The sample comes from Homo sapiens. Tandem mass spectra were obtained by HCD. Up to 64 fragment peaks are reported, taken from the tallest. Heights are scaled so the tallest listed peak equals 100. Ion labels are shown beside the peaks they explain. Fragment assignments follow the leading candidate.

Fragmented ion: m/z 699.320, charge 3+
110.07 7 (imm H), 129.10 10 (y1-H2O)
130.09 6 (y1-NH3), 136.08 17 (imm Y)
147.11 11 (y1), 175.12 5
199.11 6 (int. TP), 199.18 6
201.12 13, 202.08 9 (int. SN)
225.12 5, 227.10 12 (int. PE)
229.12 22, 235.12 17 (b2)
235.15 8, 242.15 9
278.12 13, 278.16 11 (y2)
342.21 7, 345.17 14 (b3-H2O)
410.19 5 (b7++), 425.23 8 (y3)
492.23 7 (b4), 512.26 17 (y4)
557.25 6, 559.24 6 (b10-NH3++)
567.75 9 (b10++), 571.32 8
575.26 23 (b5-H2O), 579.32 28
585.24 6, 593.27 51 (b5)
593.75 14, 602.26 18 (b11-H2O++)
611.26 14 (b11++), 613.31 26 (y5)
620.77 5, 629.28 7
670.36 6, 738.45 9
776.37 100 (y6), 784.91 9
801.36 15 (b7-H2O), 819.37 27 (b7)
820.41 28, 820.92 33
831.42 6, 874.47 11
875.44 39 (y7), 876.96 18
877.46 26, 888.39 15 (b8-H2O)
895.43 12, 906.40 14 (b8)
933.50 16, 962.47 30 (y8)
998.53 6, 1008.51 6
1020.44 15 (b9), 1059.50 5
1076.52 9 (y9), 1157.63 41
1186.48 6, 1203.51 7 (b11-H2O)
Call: HPQETPESNNSVYTSFMK
Confidence in the match: 90%
Chemical formula: C90H134N24O32S; Matched intensity: 59%; Bonds covered: 14 of 17; From protein: 5'-AMP-activated protein kinase subunit gamma-1 (PRKAG1, P54619); Protein positions: 17-34; Protein's organism: Homo sapiens; Measured neutral mass: 2094.938 Da; Stretches of unproven order: H1-P2, Q3-E4, P6-E7